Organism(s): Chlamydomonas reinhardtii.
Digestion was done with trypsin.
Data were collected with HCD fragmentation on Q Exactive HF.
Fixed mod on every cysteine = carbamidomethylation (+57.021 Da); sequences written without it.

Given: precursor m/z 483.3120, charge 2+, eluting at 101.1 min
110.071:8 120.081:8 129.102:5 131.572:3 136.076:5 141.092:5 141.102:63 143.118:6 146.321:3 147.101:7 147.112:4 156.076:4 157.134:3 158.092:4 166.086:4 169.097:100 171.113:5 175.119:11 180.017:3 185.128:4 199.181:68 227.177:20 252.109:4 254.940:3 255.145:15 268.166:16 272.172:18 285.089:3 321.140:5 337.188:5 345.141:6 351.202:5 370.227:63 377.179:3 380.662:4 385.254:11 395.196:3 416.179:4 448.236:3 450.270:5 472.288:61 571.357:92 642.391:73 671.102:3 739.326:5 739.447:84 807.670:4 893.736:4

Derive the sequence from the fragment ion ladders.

At charge 2+, a precursor m/z of 483.3120 gives a neutral mass of 964.609 Da.

y series from the C-terminal end, starting value H2O + H+ (19.018):
y1 175.119: +156.101 = R
y2 272.172: +97.053 = P
y3 385.254: +113.082 = L/I
y4 472.288: +87.034 = S
y5 571.357: +99.069 = V
y6 642.391: +71.034 = A
y7 739.447: +97.056 = P
Subtract the last y ion from the whole peptide (MH+): 226.17 = a mass that would fit L/I + L/I

Result: (226.17 Da)PAVSLPR, incomplete where a mass is shown. Read L as L or I.

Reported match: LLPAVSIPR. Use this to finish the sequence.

226.17 = LL (calculated 226.168)
The peptide's calculated mass is 964.607 Da.

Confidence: 0.99
Fragment assignments: 169.097 int. PA, 571.357 y5, 739.447 y7, 642.391 y6, 199.181 a2, 141.102 int. PA-CO, 370.227 y7^2+, 472.288 y4, 227.177 b2, 272.172 y2, 268.166 int. PAV, 255.145 y2-NH3, 385.254 y3, 175.119 y1, 143.118 int. AV-CO, 171.113 int. AV, 158.092 y1-NH3